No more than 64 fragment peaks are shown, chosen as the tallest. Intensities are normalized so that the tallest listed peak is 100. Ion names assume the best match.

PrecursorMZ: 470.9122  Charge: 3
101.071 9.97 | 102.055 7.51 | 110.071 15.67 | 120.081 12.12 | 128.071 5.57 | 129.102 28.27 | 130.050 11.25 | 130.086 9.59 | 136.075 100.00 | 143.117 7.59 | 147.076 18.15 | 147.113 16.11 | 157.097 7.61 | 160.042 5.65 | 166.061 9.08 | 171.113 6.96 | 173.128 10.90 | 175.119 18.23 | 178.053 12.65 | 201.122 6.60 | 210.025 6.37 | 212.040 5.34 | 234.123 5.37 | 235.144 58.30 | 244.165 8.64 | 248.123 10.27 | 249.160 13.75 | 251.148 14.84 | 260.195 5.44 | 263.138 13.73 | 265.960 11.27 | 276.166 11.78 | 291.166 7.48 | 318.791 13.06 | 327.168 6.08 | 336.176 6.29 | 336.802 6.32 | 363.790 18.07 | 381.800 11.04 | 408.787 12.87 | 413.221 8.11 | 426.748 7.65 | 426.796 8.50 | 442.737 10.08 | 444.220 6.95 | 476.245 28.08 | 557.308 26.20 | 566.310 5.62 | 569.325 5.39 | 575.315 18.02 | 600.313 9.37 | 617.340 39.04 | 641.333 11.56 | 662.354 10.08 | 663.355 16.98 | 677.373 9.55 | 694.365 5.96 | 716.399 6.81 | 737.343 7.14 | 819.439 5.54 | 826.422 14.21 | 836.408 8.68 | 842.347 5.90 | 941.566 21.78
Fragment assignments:
- 102.06: E immonium
- 136.08: Y immonium
- 175.12: y(1)
- 276.17: y(2)
- 476.25: y(4)
- 557.31: y(5)-H2O
- 575.32: y(5)
- 737.34: b(6)
- 836.41: b(7)
Putative IDs:
  KTETYNVVAETR | 0.90
Modified residues: none; Chemical formula: C60H99N17O22; Precursor error: -0.2 ppm; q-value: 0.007; Order not fixed by the main ion series: K1-N6, A9-E10

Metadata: Protease used: trypsin. Peaks come from MaxQuant's processed lists, in which most multiply charged fragments are given as 1+.